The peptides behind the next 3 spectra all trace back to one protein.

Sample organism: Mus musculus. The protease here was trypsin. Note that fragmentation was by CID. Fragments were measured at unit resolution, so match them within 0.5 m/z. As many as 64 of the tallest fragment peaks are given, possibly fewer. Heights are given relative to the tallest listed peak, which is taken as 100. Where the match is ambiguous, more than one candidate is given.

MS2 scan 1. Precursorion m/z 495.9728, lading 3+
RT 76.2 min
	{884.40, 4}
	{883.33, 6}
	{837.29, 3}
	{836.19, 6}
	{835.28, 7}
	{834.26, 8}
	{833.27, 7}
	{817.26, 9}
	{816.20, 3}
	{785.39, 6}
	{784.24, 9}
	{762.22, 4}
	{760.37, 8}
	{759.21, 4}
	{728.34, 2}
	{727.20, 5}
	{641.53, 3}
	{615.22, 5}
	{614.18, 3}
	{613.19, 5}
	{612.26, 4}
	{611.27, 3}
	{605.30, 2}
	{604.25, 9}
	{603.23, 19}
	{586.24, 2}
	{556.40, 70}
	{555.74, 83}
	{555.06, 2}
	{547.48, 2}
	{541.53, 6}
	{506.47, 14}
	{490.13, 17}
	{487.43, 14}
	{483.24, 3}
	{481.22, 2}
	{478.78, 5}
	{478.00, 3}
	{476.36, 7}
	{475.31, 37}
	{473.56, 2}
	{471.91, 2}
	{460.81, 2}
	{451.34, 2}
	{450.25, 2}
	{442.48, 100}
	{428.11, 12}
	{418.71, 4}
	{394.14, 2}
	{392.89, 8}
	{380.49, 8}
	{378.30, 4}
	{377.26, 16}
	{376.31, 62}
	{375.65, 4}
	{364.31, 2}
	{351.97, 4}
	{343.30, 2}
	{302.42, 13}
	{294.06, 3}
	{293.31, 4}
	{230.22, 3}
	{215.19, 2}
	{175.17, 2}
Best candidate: (tmt)-EPSLAGVQVK(tmt) (99%)
Matched peaks: y3²⁺ = 302.42, y1 = 376.31, y1 iso1 = 377.26, y5²⁺ = 380.49, b6²⁺ = 392.89, a2 = 428.11, b7²⁺ = 442.48, y2 = 475.31, y2 iso1 = 476.36, parent-H2O³⁺ = 490.13, b8²⁺ = 506.47, b9²⁺ = 555.74, y3 = 603.23, y3 iso1 = 604.25, b5 = 727.20, b5 iso1 = 728.34, y5 = 759.21, b6 = 784.24, b6 iso1 = 785.39, b7 = 883.33, b7 iso1 = 884.40

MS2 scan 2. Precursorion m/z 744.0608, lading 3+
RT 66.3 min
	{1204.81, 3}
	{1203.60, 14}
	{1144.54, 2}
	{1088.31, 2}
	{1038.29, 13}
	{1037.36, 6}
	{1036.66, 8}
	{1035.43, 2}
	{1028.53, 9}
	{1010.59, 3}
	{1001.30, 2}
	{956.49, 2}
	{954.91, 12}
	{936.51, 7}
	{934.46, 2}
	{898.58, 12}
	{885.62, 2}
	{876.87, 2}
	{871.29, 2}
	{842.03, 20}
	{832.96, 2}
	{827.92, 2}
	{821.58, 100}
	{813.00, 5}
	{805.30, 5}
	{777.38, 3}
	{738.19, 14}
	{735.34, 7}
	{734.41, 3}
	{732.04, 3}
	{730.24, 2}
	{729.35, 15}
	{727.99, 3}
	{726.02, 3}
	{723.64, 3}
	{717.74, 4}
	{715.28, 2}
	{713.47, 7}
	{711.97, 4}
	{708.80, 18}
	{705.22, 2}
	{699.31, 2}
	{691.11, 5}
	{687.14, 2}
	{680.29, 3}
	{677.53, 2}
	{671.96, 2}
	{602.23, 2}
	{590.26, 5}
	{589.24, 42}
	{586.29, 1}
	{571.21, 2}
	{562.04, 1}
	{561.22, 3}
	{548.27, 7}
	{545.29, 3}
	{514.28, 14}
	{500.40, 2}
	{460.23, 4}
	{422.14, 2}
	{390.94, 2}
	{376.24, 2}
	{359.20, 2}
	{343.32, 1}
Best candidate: (tmt)-ETEPGQRPATEQELLFR (99%)
Matched peaks: b1 = 359.20, b2 = 460.23, b7²⁺ = 514.28, y4 = 548.27, a3 = 561.22, b3-H2O = 571.21, b3 = 589.24, b3 iso1 = 590.26, y10²⁺ = 602.23, y11²⁺ = 680.29, b11²⁺ = 713.47, parent-H2O³⁺ = 738.19, b12²⁺ = 777.38, y6 = 805.30, y14²⁺ = 821.58, b13²⁺ = 842.03, b6 = 871.29, b14²⁺ = 898.58, y7 = 934.46, y16²⁺ = 936.51, b15²⁺ = 954.91, b16²⁺ = 1028.53, y8 = 1035.43, y10 = 1203.60

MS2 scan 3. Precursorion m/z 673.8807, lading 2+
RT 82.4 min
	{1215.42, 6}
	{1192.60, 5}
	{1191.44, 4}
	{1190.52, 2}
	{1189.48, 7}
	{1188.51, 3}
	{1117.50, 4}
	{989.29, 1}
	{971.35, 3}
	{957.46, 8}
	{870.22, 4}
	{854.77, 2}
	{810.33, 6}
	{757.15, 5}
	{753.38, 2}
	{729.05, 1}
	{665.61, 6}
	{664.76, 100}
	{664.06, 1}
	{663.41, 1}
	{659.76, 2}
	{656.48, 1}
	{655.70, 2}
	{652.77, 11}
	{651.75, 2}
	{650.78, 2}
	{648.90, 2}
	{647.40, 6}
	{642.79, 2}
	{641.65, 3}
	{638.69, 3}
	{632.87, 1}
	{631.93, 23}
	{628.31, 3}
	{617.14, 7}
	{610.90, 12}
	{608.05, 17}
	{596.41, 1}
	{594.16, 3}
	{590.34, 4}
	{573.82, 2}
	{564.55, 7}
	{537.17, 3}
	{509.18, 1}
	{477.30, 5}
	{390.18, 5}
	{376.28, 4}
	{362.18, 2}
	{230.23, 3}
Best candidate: (tmt)-C(cam)FGYLTK(tmt) (99%)
Matched peaks: a1 = 362.18, y1 = 376.28, b1 = 390.18, y2 = 477.30, a2 = 509.18, b2 = 537.17, y3 = 590.34, b3 = 594.16, parent-H2O²⁺ = 664.76, y4 = 753.38, b4 = 757.15, y5 = 810.33, b5 = 870.22, y6 = 957.46, b6 = 971.35

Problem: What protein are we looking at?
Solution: Histone deacetylase 4 (Hdac4, Q6NZM9).

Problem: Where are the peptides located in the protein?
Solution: EPSLAGVQVK (547-556), ETEPGQRPATEQELLFR (572-588), CFGYLTK (944-950).

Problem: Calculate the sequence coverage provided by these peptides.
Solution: The coverage comes to 34 of 1076 residues, or 3%.